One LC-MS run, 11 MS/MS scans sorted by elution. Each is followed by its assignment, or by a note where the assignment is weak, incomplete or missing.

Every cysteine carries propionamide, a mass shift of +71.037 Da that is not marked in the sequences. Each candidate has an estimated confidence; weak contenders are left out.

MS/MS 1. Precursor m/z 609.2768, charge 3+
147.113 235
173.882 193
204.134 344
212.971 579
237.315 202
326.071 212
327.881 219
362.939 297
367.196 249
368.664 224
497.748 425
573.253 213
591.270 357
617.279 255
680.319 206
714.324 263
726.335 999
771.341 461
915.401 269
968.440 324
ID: GNR(+14.02)GSGGGGGSGGQGSTNYGK (prob. 0.35)
Peak assignments: y1 at 147.113; y2 at 204.134; y3 at 367.196; b9 at 714.324; y7 at 726.335; b10 at 771.341; b12 at 915.401; y10 at 968.440

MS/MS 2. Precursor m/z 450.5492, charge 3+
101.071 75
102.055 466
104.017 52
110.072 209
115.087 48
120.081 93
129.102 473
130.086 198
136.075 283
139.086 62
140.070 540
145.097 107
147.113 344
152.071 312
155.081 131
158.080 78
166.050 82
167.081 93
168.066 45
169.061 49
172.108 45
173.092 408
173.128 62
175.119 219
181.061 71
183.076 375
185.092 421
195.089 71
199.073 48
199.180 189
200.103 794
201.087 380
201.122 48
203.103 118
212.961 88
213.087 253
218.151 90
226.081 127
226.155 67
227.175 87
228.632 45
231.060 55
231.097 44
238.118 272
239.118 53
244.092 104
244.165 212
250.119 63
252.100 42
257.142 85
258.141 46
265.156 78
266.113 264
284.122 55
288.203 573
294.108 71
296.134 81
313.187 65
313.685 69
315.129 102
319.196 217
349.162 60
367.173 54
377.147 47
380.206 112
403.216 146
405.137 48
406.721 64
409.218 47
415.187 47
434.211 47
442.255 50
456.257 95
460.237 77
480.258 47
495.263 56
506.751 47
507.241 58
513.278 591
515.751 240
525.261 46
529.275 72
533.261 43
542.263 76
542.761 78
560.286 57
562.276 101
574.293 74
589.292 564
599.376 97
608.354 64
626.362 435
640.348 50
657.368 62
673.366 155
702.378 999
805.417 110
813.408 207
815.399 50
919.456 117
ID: no confident match

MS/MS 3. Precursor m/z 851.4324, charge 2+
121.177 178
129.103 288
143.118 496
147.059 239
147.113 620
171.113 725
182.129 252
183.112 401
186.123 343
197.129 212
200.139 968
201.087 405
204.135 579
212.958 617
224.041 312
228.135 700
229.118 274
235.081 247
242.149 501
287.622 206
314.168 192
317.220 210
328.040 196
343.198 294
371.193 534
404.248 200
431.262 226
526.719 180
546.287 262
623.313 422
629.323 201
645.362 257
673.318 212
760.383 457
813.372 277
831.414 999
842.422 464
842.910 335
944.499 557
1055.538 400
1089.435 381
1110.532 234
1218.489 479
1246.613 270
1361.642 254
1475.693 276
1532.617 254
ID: QVIDCQLADVN(+0.98)NIGK (prob. 0.95)
Mass error: +5.8 ppm; Organism: Bos taurus
Peak assignments: y1-H2O at 129.103; internal-IG-CO at 143.118; y1 at 147.113; internal-IG at 171.113; y2-H2O at 186.123; a2 at 200.139; y2 at 204.135; b2 at 228.135; internal-ID at 229.118; internal-QL at 242.149; y3 at 317.220; y4 at 431.262; y5 at 546.287; y6 at 645.362; y7 at 760.383; y8 at 831.414; prec-H2O(2+) at 842.422; prec-NH3(2+) at 842.910; y9 at 944.499; y10-NH3 at 1055.538; y11 at 1246.613; y12 at 1361.642

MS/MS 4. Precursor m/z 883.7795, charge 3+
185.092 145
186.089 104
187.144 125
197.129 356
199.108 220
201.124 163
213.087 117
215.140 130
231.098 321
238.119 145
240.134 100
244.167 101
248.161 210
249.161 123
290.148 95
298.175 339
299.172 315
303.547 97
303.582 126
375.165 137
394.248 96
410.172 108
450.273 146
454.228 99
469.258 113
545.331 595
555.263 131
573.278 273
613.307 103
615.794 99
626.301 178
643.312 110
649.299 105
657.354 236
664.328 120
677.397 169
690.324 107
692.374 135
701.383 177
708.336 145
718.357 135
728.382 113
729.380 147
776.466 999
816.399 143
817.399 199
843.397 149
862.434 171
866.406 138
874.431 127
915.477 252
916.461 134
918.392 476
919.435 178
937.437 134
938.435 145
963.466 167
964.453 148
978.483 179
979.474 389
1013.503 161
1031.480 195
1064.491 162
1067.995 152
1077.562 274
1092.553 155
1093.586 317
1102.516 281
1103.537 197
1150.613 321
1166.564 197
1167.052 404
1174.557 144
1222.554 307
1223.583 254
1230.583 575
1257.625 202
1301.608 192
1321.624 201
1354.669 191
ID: PPGVVNIVPGYGPTAGAAISSHMDVDK (prob. 0.90)
Mass error: -3.8 ppm; Organism: Bos taurus
Peak assignments: internal-PGYG at 375.165; b5 at 450.273; y12(2+) at 615.794; b7 at 677.397; b8 at 776.466; y8 at 918.392; y19(2+) at 937.437; y9 at 1031.480; b11 at 1093.586; y10 at 1102.516; b12 at 1150.613; y12 at 1230.583; y13 at 1301.608

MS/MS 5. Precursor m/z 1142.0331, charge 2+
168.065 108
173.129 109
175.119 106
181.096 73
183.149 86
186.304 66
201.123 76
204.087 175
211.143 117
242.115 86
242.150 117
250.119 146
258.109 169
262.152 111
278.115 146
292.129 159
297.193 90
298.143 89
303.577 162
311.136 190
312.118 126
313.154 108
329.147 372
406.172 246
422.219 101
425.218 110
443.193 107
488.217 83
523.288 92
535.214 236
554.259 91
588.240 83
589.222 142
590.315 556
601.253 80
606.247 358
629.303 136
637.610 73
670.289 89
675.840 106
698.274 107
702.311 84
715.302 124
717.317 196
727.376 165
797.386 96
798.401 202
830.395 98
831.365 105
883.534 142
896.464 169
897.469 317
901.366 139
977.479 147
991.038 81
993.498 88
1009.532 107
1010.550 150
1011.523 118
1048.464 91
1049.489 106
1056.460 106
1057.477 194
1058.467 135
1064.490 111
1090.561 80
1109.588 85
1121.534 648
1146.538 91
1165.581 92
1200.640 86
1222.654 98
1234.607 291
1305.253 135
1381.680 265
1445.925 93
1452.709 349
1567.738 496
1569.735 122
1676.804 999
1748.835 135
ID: not identified

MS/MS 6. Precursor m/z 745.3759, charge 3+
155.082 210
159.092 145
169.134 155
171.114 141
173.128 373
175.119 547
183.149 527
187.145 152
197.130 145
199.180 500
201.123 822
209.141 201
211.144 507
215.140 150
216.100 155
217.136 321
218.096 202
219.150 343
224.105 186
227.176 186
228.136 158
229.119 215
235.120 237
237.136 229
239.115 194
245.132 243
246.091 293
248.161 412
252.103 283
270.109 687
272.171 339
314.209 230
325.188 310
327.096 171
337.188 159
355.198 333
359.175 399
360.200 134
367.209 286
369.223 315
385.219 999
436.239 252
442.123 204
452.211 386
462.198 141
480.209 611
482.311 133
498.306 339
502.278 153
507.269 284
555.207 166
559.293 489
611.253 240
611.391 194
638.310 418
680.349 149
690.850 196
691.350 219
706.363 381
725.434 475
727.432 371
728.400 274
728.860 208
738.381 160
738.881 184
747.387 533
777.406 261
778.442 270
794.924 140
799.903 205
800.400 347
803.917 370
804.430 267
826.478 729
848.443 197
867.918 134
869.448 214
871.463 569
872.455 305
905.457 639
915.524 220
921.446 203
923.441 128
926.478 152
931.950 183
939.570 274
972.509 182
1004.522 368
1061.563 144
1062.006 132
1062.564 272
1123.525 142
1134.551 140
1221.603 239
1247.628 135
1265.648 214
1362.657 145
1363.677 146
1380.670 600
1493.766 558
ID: DGPLNMILDDGGD(-18.01)LTNLIHTK (prob. 0.40) / DGPLNMILDD(-18.01)GGDLTNLIHTK (prob. 0.40) / DGPLNMILD(-18.01)DGGDLTNLIHTK (prob. 0.05)
Too few site-determining ions to place the modification firmly.
Organism: Bos taurus
Peak assignments, taking the likeliest candidate: y2 at 248.161; b3-H2O at 252.103; b3 at 270.109; internal-PLN at 325.188; internal-DGGD(-18.01) at 327.096; internal-LNM at 359.175; y3-H2O at 367.209; y3 at 385.219; b5-NH3 at 480.209; y4 at 498.306; b6-NH3 at 611.253; y5 at 611.391; y13(2+) at 690.850; y13(2+) iso1 at 691.350; y6 at 725.434; y14-H2O(2+) at 738.381; y14-NH3(2+) at 738.881; y14(2+) at 747.387; y15-H2O(2+) at 794.924; y15(2+) at 803.917; y7 at 826.478; y16(2+) at 869.448; y17(2+) at 926.478; y8 at 939.570; b11-H2O at 1123.525; y12-H2O at 1247.628; y12 at 1265.648; y13-H2O at 1362.657; y13 at 1380.670; y14 at 1493.766

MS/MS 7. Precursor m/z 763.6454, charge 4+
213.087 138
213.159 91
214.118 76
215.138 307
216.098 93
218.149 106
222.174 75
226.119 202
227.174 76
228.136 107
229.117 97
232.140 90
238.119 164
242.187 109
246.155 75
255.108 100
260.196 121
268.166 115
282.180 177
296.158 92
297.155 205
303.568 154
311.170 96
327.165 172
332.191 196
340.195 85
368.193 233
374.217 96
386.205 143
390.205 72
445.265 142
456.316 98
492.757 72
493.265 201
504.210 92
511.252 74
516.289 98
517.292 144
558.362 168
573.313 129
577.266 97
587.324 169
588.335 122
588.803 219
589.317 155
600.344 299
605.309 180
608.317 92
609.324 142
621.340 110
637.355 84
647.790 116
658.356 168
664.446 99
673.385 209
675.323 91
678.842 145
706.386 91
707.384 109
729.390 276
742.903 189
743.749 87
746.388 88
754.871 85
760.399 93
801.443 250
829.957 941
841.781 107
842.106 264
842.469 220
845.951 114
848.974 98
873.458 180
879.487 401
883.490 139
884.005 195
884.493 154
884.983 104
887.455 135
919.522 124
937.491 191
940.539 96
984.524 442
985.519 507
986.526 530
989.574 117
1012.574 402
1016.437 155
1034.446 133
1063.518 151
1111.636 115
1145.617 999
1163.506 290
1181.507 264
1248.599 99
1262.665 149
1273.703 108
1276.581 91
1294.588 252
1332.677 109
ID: ELASQPDVDGFLVGGASLKPEFVDIINAK with a sodium ion in place of a proton (+21.982 Da); the site is not settled (prob. 0.40)
Peak assignments: internal-VGG at 214.118; internal-GAS at 216.098; y2 at 218.149; y3 at 332.191; y5 at 558.362; y10(2+) at 573.313; y11(2+) at 637.355; y6 at 673.385; y15(2+) at 801.443; y16(2+) at 829.957; y17(2+) at 879.487; y8 at 919.522; b10 at 1034.446; y10 at 1145.617; b11 at 1181.507; y11 at 1273.703; b12-H2O at 1276.581; b12 at 1294.588

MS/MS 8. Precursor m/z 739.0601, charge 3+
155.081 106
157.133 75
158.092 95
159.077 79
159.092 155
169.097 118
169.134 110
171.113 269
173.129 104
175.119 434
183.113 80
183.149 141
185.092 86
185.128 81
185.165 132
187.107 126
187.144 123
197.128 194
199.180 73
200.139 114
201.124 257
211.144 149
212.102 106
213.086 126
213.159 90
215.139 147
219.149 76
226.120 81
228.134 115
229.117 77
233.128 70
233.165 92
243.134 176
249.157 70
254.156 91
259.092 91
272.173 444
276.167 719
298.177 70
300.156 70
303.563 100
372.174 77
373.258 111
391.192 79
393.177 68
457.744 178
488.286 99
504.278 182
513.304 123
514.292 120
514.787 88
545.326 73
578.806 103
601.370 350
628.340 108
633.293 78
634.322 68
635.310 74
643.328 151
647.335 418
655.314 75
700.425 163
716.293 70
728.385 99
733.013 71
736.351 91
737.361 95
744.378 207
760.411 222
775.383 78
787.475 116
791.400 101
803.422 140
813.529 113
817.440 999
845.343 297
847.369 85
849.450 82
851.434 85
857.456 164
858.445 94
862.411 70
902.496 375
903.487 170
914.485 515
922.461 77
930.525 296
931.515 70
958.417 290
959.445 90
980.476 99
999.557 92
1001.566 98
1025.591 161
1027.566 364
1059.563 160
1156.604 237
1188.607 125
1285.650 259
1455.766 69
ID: RPFTQNLGLEELGIE(+14.02)LDTR (prob. 0.90)
Mass error: -2.7 ppm; Organism: Bos taurus
Peak assignments: y1-NH3 at 158.092; internal-LG at 171.113; y1 at 175.119; internal-NL-CO at 200.139; internal-LD-CO at 201.124; internal-LE-CO at 215.139; internal-NL at 228.134; internal-LD at 229.117; internal-LE at 243.134; b2 at 254.156; internal-EE at 259.092; y2 at 276.167; internal-GLE at 300.156; internal-LEE at 372.174; y3 at 391.192; b8(2+) at 457.744; y4 at 504.278; b9(2+) at 514.292; b10(2+) at 578.806; b11-H2O(2+) at 634.322; b11(2+) at 643.328; y5 at 647.335; b13(2+) at 728.385; b6 at 744.378; y6 at 760.411; y7 at 817.440; b7 at 857.456; b8 at 914.485; y8 at 930.525; b9 at 1027.566; y9 at 1059.563; b10 at 1156.604; y10 at 1188.607; b11 at 1285.650; b13 at 1455.766

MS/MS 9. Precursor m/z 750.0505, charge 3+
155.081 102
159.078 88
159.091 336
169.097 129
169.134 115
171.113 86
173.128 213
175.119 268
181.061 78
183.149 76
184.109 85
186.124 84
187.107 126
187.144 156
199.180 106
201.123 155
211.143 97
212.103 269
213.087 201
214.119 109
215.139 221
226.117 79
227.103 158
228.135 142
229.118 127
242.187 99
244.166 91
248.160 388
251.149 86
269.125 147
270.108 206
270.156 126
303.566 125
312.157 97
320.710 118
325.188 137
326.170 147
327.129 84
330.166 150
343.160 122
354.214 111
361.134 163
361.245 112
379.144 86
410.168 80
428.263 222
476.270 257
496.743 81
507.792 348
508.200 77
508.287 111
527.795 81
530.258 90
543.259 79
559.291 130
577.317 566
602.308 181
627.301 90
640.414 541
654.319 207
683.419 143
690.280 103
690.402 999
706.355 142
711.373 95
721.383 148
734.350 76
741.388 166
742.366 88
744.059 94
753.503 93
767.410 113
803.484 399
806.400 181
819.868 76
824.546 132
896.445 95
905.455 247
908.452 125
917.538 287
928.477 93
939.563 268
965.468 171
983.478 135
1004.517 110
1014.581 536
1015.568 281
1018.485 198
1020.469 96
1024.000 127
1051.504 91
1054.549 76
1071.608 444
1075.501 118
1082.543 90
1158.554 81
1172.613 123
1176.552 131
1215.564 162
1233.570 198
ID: KIWCFGPDGTGPNILTDITK with an M+1 precursor (prob. 0.90)
Organism: Bos taurus
Peak assignments: internal-GP at 155.081; internal-GT at 159.078; immonium W at 159.091; internal-PN-CO at 184.109; internal-LT-CO at 187.144; internal-DI-CO at 201.123; internal-PN at 212.103; internal-PD at 213.087; internal-LT at 215.139; internal-NI at 228.135; internal-DI at 229.118; b2 at 242.187; y2 at 248.160; internal-GPN at 269.125; internal-GPD at 270.108; internal-LTD-H2O at 312.157; internal-PNI at 325.188; internal-GPDG at 327.129; internal-LTD at 330.166; internal-WC at 361.134; y3 at 361.245; internal-CFG at 379.144; b3 at 428.263; y4 at 476.270; y9(2+) at 507.792; internal-WCF at 508.200; y10-NH3(2+) at 527.795; y5 at 577.317; b4 at 602.308; y6 at 690.402; y14(2+) at 721.383; y15-NH3(2+) at 741.388; y7 at 803.484; b6 at 806.400; y8 at 917.538; y9 at 1014.581; b8 at 1018.485; y19-NH3(2+) at 1051.504; y10 at 1071.608; b9 at 1075.501; b10-H2O at 1158.554; b10 at 1176.552; b11-H2O at 1215.564; b11 at 1233.570

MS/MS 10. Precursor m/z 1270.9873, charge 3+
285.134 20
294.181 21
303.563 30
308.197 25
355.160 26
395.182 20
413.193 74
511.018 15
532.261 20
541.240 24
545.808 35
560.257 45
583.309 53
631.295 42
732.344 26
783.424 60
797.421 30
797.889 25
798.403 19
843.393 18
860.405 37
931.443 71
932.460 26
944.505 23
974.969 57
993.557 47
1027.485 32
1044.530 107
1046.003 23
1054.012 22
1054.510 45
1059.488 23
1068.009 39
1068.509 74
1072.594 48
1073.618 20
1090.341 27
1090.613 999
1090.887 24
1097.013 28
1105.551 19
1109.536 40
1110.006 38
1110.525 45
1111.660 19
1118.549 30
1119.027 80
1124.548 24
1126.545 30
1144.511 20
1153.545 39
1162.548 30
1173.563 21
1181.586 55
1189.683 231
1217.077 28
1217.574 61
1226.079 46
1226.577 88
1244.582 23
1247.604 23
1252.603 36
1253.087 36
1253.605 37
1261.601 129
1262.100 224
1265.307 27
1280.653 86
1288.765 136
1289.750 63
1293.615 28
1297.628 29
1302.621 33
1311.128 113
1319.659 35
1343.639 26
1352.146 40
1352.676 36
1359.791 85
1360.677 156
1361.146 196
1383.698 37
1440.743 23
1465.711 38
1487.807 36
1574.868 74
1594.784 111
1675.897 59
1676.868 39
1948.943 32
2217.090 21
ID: FQHFATQAIHVGQEPEQWTSQAVVPPISLSTTFK with an M+1 precursor (prob. 0.99)
Peak assignments: internal-HF at 285.134; y2 at 294.181; internal-PPI at 308.197; internal-QEP at 355.160; b3-H2O at 395.182; b3 at 413.193; internal-PEQW at 541.240; y10(2+) at 545.808; b4 at 560.257; y5 at 583.309; b5 at 631.295; b6 at 732.344; y7 at 783.424; b14(2+) at 797.889; b7-NH3 at 843.393; b7 at 860.405; b8 at 931.443; b17(2+) at 974.969; y9 at 993.557; b9-NH3 at 1027.485; b9 at 1044.530; b18-NH3(2+) at 1059.488; b18(2+) at 1068.009; b18(2+) iso1 at 1068.509; y10-H2O at 1072.594; y10 at 1090.613; b19-H2O(2+) at 1109.536; b19-NH3(2+) at 1110.006; b19(2+) at 1118.549; b20-NH3(2+) at 1153.545; b10 at 1181.586; y11 at 1189.683; b21-H2O(2+) at 1217.077; b21-NH3(2+) at 1217.574; b21(2+) at 1226.079; b21(2+) iso1 at 1226.577; b22-H2O(2+) at 1252.603; b22-NH3(2+) at 1253.087; b22(2+) at 1261.601; b22(2+) iso1 at 1262.100; b11 at 1280.653; y12 at 1288.765; b23-NH3(2+) at 1302.621; b23(2+) at 1311.128; b12-H2O at 1319.659; b24-NH3(2+) at 1352.146; y13 at 1359.791; b24(2+) at 1360.677; y25(2+) at 1383.698; b13 at 1465.711; y15 at 1574.868; b14 at 1594.784; y16 at 1675.897; b17 at 1948.943

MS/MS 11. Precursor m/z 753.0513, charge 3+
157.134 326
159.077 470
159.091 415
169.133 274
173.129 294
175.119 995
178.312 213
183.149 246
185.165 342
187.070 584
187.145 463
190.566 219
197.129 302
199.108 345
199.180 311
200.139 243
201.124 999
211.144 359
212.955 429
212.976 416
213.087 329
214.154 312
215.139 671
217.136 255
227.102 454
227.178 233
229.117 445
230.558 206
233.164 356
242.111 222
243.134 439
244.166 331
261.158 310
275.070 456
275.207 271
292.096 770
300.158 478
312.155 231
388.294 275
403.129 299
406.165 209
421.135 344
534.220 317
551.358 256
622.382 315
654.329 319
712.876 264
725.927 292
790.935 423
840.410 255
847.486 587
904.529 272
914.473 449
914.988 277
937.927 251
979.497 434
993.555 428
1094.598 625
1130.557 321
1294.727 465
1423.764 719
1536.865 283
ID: TDLEMQ(+0.98)IESLTEELAYLKK with an M+2 precursor (prob. 0.60) / TDLEMQIESLTEELAYLKK with an M+3 precursor (prob. 0.20) / SDLEM(+15.99)QIESLTEELAYLKK with an M+1 precursor (prob. 0.05)
Peak assignments, taking the likeliest candidate: y2 at 275.207; b3-H2O at 312.155; y3 at 388.294; y4 at 551.358; y5 at 622.382; y7-NH3 at 847.486; y8 at 993.555; y9 at 1094.598; y11 at 1294.727; y12 at 1423.764; y13 at 1536.865

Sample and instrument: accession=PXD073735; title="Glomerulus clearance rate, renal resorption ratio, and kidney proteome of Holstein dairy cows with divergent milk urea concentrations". Sampled organism(s): Bos taurus. Experimental condition: strain: German Holstein; material: kidney cortex and medulla; medium: total mixed ration, 15% crude protein. Digestion enzyme: trypsin. Spectrometer: Q Exactive HF.